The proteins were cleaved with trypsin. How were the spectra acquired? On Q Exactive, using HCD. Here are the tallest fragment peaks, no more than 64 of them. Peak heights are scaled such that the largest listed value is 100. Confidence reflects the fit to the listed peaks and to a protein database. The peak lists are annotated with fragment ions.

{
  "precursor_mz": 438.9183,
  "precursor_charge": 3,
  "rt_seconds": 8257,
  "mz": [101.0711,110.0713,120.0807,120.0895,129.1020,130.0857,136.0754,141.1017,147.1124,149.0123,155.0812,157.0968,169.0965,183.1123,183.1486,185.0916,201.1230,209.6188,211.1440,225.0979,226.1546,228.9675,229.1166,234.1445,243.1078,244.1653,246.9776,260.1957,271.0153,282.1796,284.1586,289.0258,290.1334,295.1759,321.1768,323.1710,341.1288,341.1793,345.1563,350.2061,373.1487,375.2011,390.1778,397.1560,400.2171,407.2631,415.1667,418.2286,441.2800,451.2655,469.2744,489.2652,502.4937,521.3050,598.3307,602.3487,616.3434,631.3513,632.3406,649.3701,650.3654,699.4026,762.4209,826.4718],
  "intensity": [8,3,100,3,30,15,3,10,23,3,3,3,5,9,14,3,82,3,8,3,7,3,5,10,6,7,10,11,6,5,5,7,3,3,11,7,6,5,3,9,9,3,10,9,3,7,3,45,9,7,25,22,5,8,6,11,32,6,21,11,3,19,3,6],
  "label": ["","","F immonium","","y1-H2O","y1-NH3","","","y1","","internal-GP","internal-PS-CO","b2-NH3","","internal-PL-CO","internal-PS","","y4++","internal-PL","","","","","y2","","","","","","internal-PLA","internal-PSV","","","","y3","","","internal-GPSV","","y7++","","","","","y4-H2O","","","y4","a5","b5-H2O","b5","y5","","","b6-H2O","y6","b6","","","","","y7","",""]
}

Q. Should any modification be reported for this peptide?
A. None.

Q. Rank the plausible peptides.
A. KGPSVFPLAPSSK (99%)

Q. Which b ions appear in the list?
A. b5 and b6.